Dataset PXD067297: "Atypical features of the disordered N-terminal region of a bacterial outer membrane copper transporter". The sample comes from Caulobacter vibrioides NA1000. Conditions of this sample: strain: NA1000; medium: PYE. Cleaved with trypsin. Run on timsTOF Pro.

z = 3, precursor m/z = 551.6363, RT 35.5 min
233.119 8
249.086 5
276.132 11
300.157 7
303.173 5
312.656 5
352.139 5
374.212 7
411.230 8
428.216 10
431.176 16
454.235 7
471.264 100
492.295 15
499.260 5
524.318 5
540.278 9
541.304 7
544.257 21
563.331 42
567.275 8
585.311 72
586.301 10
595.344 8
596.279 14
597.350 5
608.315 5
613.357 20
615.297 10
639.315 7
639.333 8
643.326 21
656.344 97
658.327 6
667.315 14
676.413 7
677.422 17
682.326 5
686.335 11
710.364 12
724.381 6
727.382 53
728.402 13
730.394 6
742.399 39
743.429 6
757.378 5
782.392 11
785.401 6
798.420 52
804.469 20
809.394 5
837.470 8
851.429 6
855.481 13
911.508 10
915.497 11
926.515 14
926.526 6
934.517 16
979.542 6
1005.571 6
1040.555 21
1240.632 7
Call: VVLTEAELAAANPAQR
Assignment confidence: firm
Modified residues: none
Monoisotopic mass: 1651.8893 Da
Mass error: -1.4 ppm
Intensity explained: 58%
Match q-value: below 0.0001
Precursor neutral mass: 1651.887 Da
Peak annotations: 471.264 is y4, 656.344 is y6, 585.311 is y5, 727.382 is y7, 798.420 is y8, 742.399 is b7, 1040.555 is y10, 613.357 is b6, 431.176 is int TEAE, 926.515 is b9, 855.481 is b8, 710.364 is y7-NH3, 911.508 is y9, 595.344 is b6-H2O, 837.470 is b8-H2O, 639.315 is y6-NH3, 374.212 is y3, 454.235 is y4-NH3, 1240.632 is y12, 724.381 is b7-H2O, 979.542 is b10-H2O, 303.173 is y2, 524.318 is b5-H2O
Probable co-eluting peptide: VAEQLAVFAR (2+), giving 300.157 is b3, 428.216 is b4, 492.295 is y4, 563.331 is y5, 676.413 is y6, 804.469 is y7